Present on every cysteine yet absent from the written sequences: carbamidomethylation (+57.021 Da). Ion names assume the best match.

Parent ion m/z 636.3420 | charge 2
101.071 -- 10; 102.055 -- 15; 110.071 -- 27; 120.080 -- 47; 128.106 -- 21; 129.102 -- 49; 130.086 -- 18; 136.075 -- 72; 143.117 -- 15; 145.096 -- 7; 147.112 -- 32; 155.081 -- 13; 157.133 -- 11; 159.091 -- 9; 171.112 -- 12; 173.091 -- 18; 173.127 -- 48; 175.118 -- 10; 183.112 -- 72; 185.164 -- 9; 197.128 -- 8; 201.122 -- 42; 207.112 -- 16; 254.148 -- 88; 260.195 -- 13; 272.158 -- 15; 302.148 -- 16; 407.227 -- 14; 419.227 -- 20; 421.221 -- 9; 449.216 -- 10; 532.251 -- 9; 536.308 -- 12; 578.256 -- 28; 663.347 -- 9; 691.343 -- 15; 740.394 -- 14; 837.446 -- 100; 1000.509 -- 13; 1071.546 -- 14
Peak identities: 147.112: y1 +K | 260.195: y2 +L | 536.308: y4 +FE | 740.394: y6 +GF | 837.446: y7 +P | 419.227: y7^2+ | 1000.509: y8 +Y | 1071.546: y9 +A | 201.122: b2 +VT | 272.158: b3 +A | 129.102: y1-H2O | 130.086: y1-NH3 | 183.112: b2-H2O | 254.148: b3-H2O | 173.127: a2 | 145.096: int TA-CO | 155.081: int PG | 173.091: int TA | 302.148: int PGF | 449.216: int PGFF | 578.256: int PGFFE | 691.343: int PGFFEL | 102.055: immonium E | 120.080: immonium F | 136.075: immonium Y
Best candidate: VTAYPGFFELK
Probability correct: 0.90
Molecular formula: C63H90N12O16; Calculated monoisotopic mass: 1270.6598 Da; Share of listed intensity explained: 81%; Order taken from the database: V1-T2, G6-F7, F8-E9

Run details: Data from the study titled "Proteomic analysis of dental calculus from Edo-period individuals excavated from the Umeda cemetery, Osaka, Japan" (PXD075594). Sample details: organism: Homo sapiens; material: dental calculus (archaeological). Protein digestion was performed with trypsin. Instrument = Q Exactive Plus; fragmentation = HCD.